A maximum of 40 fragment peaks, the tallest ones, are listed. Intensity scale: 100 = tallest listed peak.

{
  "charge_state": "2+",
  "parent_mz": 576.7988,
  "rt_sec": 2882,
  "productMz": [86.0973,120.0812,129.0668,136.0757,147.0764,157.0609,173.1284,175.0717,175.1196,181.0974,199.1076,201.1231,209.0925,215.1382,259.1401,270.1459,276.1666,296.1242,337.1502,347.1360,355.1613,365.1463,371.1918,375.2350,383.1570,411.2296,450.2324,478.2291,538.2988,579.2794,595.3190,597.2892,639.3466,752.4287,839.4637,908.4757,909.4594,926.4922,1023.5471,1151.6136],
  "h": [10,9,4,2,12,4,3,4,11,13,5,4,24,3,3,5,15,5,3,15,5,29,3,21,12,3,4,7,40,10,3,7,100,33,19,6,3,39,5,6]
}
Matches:
  EPSSLTYVTR, probability 99%
Modified residues: none | Chemical formula: C50H81N13O18 | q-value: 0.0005 | Measured neutral mass: 1151.583 Da
Peak labels:
- imm L/I, 86.10
- imm Y, 136.08
- internal-SS-CO, 147.08
- internal-SS-H2O, 157.06
- internal-SL-CO, 173.13
- internal-SS, 175.07
- y1, 175.12
- a2, 199.11
- internal-SL, 201.12
- b2-H2O, 209.09
- internal-LT, 215.14
- y2-NH3, 259.14
- y2, 276.17
- b3-H2O, 296.12
- y3, 375.24
- b4-H2O, 383.16
- y7-H2O 2+, 411.23
- y4, 538.30
- b6-H2O, 597.29
- y5, 639.35
- y6, 752.43
- y7, 839.46
- y8-H2O, 908.48
- y8-NH3, 909.46
- y8, 926.49
- y9, 1023.55

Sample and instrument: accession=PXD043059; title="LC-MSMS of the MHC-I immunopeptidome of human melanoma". Species sampled: Homo sapiens. Conditions of this sample: extract: MHC class I immunoprecipitated peptides. The spectra come from peptides that were not subjected to protease digestion. The measurements were made on orbitrap.